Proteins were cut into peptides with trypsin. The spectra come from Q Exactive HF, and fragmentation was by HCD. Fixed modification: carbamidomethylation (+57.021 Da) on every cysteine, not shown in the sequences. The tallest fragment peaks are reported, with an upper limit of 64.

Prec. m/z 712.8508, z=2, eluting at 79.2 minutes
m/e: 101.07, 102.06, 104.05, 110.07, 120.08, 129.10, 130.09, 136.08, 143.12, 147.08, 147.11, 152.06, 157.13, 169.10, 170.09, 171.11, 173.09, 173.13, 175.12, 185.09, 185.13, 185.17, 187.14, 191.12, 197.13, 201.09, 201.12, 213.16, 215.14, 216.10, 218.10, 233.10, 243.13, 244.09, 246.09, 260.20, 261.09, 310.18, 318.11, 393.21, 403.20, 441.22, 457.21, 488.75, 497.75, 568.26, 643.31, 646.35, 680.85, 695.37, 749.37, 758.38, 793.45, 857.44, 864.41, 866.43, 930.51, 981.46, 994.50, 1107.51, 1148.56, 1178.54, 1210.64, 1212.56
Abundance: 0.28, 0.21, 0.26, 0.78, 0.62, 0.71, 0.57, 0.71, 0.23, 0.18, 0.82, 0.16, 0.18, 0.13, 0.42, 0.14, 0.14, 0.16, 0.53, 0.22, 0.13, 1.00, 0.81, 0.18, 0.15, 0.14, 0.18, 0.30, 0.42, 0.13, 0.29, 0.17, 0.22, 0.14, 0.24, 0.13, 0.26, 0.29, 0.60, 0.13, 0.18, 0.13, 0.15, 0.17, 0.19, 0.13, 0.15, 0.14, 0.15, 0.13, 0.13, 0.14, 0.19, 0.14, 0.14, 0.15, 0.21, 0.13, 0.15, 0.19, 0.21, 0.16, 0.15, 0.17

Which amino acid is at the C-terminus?
K, that is, lysine.

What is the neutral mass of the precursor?
It comes to 1423.687 Da, via (m/z − 1.00728) × 2.

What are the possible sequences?
#1 MEGIHTLSVM(ox)YK (prob. 0.99)

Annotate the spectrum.
102.06 -> E immonium, 104.05 -> M immonium, 110.07 -> H immonium, 129.10 -> y1-18, 130.09 -> y1-17, 136.08 -> Y immonium, 147.11 -> y1, 233.10 -> a2, 261.09 -> b2, 310.18 -> y2, 318.11 -> b3, 393.21 -> y3-64, 457.21 -> y3, 488.75 -> y8-18(2+), 497.75 -> y8(2+), 568.26 -> b5, 643.31 -> y5, 680.85 -> parent-64(2+), 793.45 -> y7-64, 857.44 -> y7, 930.51 -> y8-64, 994.50 -> y8